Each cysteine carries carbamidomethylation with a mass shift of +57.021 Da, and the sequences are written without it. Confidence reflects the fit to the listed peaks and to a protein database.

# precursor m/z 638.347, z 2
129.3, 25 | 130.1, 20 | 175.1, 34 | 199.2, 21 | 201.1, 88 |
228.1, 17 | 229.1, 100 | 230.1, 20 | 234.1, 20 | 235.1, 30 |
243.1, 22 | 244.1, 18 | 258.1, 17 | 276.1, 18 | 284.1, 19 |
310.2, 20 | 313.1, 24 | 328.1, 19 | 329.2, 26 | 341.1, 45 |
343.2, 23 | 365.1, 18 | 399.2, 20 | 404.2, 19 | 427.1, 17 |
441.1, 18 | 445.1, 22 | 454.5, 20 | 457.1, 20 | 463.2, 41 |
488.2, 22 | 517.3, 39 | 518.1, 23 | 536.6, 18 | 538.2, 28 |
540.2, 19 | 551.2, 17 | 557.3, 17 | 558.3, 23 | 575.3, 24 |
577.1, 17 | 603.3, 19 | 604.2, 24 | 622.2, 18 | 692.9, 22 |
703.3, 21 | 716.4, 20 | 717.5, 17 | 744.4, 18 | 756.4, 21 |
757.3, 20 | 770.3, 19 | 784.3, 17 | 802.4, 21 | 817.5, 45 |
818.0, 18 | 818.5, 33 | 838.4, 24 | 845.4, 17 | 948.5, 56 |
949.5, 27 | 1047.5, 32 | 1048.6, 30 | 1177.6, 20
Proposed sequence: VEVMTLDDLIK
Chance of being right: 99%
Modified residues: none; Explained intensity: 31%; Bond coverage: 6 of 10; Protein's organism: Trichodesmium erythraeum
Ion assignments: 201.1 is a2; 229.1 is b2; 243.1 is y2-NH3; 310.2 is b3-H2O; 328.1 is b3; 441.1 is b4-H2O; 488.2 is y4; 603.3 is y5; 716.4 is y6; 770.3 is b7-H2O; 817.5 is y7; 948.5 is y8; 949.5 is y8 M+1; 1047.5 is y9

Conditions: In terms of species, the sample is from Trichodesmium erythraeum IMS101. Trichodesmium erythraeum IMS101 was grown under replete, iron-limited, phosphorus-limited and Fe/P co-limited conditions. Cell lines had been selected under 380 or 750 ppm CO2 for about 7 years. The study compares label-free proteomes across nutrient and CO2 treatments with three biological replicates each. Sample details: strain: IMS101. Proteins were subjected to digestion with trypsin. The spectra were recorded on Orbitrap Fusion. Low-resolution MS/MS; allow 0.5 m/z on fragment masses.